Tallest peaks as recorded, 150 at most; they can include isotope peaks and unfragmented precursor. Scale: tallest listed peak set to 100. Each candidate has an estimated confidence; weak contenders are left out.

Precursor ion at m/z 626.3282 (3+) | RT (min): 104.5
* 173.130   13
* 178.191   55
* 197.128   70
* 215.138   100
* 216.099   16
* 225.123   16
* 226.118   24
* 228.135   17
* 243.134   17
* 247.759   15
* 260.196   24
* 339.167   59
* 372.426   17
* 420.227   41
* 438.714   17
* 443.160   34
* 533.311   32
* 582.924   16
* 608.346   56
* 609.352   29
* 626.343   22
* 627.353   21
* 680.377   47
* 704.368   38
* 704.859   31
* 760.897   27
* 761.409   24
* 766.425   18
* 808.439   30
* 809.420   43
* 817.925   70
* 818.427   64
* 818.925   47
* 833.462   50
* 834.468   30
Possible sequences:
  EINLRPQMSQFLC(+57.02)LK (near certain)
Mods: carbamidomethylation on C13
Elemental formula: C82H137N23O23S2
Calculated monoisotopic mass: 1875.9699 Da
Share of listed intensity explained: 71%
Backbone bonds with an ion: 8 of 14
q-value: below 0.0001
Protein: Guanine nucleotide exchange factor VAV3 (VAV3, Q9UKW4)
Species: Homo sapiens
Neutral mass: 1875.963 Da
Order taken from the database: E1-I2, R5-S9, L14-K15
Ion assignments:
- y2, 260.196
- y3, 420.227
- y4, 533.311
- y5, 680.377
- y6, 808.439
- y11 2+, 704.368
- y12 2+, 760.897
- y13 2+, 817.925
- b2, 243.134
- y13-NH3 2+, 809.420
- b2-H2O, 225.123
- b3-H2O, 339.167
- b5-H2O, 608.346
- b7-H2O, 833.462
- a2, 215.138
- int(SQ), 216.099
- int(PQ), 226.118
- int(IN), 228.135
- b5-H2O M+1, 609.352
- y13 2+ M+1, 818.427
- y13 2+ M+2, 818.925
- b7-H2O M+1, 834.468

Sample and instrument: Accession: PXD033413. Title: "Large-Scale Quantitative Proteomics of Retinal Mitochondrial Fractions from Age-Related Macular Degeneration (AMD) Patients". Taxonomy: Homo sapiens. The enzyme used for digestion was trypsin. Instrument for these spectra: Orbitrap Fusion Lumos.